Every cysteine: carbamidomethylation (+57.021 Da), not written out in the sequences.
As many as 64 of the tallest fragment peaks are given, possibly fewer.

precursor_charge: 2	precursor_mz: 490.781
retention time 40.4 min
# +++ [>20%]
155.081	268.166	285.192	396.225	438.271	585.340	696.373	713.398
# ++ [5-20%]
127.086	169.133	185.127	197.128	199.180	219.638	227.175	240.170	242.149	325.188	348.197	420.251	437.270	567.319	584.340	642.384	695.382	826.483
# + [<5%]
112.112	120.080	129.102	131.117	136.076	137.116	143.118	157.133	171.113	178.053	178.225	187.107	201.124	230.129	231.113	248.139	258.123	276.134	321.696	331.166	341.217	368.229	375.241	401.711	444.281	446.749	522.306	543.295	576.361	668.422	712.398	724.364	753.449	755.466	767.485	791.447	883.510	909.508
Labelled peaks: {"185.127": "y1 +R(+10)", "438.271": "y3 +R(+10)S", "268.166": "y4++ +P", "826.483": "y7 +PPP", "155.081": "b2 +GP", "543.295": "b6", "712.398": "y6-NH3", "127.086": "a2"}
Candidate: GPPPPPR(+10)SR(+10) - likely, 75%
Precursor neutral mass: 979.547 Da

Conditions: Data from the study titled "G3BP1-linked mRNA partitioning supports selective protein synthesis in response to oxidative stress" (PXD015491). Organism: Homo sapiens. Sample details: strain: PC-3; material: cells; extract: streptavidin pull-down of APEX-biotinylated proteins; silac mix: light empty-vector APEX control and heavy APEX-G3BP1. The proteins were cleaved with trypsin. Instrument: Orbitrap Fusion Lumos, HCD.